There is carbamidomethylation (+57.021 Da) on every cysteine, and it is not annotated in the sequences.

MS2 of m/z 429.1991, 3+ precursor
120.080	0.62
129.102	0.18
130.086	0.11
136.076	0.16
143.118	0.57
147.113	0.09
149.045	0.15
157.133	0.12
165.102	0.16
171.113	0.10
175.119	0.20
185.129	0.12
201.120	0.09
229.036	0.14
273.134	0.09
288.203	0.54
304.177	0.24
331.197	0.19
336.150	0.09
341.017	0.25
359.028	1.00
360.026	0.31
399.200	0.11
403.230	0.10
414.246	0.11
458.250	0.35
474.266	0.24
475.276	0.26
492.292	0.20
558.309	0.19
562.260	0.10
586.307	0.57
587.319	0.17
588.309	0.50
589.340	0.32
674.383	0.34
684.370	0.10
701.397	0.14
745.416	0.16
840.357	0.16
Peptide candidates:
1) GIFQYDYHDK (confidence 99%)
Theoretical neutral mass: 1284.5775 Da
Precursor error: -1.6 ppm
Matched intensity: 23%
Bonds covered: 5 of 9
From protein: FERM domain-containing protein 4A (FRMD4A, Q9P2Q2)
Taxon: Homo sapiens
Neutral mass: 1284.575 Da
Residues the ladder does not order: G1-I2, F3-Q4, Y5-D6, H8-D9
Peak identities:
ion	m/z
imm(F)	120.080
a2	143.118
y1-H2O	129.102
y6	840.357
imm(Y)	136.076
y1-NH3	130.086
y3	399.200
b2	171.113
y4	562.260
y1	147.113

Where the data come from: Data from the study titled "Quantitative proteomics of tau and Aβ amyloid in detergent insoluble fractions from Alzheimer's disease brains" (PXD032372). This one is from Homo sapiens. The sample: material: frontal cortex; clinical group: Alzheimer's disease. Peptides were generated by digestion with trypsin. Spectra were acquired by HCD fragmentation; the instrument was Orbitrap Eclipse.